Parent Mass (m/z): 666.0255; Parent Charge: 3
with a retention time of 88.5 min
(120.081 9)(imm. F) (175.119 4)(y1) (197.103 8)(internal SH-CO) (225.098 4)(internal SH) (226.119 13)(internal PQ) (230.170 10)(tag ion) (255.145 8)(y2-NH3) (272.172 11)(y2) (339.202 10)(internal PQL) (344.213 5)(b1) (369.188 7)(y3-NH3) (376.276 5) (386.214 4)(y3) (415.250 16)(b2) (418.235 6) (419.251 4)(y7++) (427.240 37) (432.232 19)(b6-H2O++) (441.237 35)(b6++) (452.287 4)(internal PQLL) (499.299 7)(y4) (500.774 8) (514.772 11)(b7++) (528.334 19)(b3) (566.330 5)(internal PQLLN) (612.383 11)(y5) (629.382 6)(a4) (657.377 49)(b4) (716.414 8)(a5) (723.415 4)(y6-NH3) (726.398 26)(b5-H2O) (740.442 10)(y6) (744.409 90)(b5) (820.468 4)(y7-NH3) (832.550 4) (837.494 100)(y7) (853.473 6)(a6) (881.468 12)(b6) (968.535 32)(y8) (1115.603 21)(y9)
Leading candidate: [+229.1629]-NALESHFMPQLLNPR - 0.99
Molecular formula: C86[13C]4H143N24[15N]O24S
Precursor error: -0.8 ppm
Matched intensity: 91%
Backbone bonds with an ion: 14 of 14
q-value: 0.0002
Protein match: CAP, isoform AC (CAP, A0A6M3QH40)
Position in protein: 532-546
Taxon: Drosophila melanogaster
Observed mass: 1995.055 Da
Order taken from the database: none

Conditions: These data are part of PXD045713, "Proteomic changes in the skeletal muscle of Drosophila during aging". The sample was obtained from Drosophila melanogaster. Sample details: run type: fraction series; strain: w1118; material: thorax (skeletal muscle), male; mixed conditions: age 1 week and 8 weeks; fraction: 2. The proteins underwent trypsin digestion. MS2 spectra: HCD, acquired on Orbitrap Fusion.